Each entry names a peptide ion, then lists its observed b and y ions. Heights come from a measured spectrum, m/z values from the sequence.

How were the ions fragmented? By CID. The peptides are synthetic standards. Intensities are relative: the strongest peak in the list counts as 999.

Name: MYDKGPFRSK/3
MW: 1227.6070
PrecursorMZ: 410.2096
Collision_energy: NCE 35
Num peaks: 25
147.11 7 y1
234.14 3 y2
269.16 3 y4^2
269.62 3 b4^2
295.11 27 b2
298.13 2 b5^2
317.69 13 y5^2
346.20 35 y6^2
346.66 15 b6^2
390.25 9 y3
410.14 1 b3
410.25 1 y7^2
420.19 1 b7^2
467.76 218 y8^2
498.24 6 b8^2
537.31 13 y4
538.23 6 b4
541.76 21 b9^2
549.29 999 y9^2
595.25 1 b5
634.37 10 y5
691.39 37 y6
692.31 12 b6
819.48 1 y7
839.38 1 b7

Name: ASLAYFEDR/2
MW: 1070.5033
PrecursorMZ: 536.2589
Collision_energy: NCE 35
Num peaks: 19
159.08 11 b2
175.12 14 y1
272.16 130 b3
283.63 1 y4^2
290.15 67 y2
343.20 296 b4
365.16 8 y5^2
419.19 151 y3
457.22 423 y7^2
500.74 41 y8^2
506.26 295 b5
566.26 637 y4
653.33 71 b6
729.32 999 y5
782.37 42 b7
800.36 516 y6
897.40 22 b8
913.44 128 y7
1000.47 5 y8

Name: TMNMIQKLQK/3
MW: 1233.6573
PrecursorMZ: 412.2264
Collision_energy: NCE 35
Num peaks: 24
138.09 1 y2^2
147.11 6 y1
194.63 1 y3^2
233.10 55 b2
275.17 4 y2
322.71 3 y5^2
347.14 6 b3
379.25 21 y6^2
388.26 8 y3
424.21 1 b7^2
444.77 31 y7^2
478.18 9 b4
480.75 5 b8^2
501.79 999 y8^2
516.35 11 y4
544.78 8 b9^2
567.31 226 y9^2
591.26 3 b5
644.41 10 y5
719.32 1 b6
757.49 10 y6
847.42 1 b7
888.53 1 y7
960.50 1 b8